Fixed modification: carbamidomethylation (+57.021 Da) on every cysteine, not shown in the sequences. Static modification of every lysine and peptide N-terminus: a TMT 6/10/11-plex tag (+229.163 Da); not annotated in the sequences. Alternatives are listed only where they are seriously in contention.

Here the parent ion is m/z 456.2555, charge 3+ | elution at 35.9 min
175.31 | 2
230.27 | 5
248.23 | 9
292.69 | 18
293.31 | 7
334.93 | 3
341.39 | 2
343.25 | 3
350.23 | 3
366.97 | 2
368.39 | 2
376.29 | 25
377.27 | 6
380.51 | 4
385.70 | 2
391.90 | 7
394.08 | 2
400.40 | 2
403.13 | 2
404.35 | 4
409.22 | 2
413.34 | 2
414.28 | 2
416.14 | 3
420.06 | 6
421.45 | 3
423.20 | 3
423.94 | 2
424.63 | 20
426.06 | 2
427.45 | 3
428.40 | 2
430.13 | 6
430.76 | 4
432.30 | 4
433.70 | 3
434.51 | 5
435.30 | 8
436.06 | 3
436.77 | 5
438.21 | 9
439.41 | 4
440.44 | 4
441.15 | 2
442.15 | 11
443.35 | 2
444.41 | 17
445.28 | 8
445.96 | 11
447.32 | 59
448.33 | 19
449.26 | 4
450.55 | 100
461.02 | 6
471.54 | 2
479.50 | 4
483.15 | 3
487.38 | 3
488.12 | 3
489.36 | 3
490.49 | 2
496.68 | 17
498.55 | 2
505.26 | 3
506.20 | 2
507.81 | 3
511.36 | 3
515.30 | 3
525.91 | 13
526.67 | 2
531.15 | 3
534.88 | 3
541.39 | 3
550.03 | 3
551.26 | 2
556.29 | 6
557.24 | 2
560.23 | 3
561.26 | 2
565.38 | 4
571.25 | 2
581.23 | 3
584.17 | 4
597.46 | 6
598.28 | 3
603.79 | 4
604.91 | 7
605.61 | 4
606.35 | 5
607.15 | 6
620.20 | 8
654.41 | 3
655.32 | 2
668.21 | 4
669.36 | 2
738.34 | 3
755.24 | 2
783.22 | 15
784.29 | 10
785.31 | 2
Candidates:
  GYFADHAK (prob. 99%)
Mods: only the fixed ones
Formula: C58[13C]8H97N13[15N]2O16
Mass error: -0.0 ppm
Share of listed intensity explained: 41%
Bonds covered: 3 of 7
Source protein: Extracellular matrix organizing protein FRAS1 (FRAS1, Q86XX4)
Position in protein: 1039-1046
Organism: Homo sapiens
Peak assignments: 376.29 is y1 | 447.32 is y2 | 292.69 is y3^2+ | 783.22 is b5 | 496.68 is b7^2+ | 450.55 is p-H2O^3+ | 377.27 is y1 M+1 | 448.33 is y2 M+1 | 784.29 is b5 M+1

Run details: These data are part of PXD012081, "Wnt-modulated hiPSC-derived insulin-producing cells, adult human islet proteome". The analysed material came from Homo sapiens. Experimental condition: run type: fraction series; material: hiPSC-derived pancreatic endocrine cells and adult pancreatic islets (mixed in TMT pool); extract: basic pH reversed-phase peptide fraction. Proteolysis: trypsin. Instrument: Orbitrap Fusion (fragmentation by CID). Fragment tolerance: 0.5 m/z.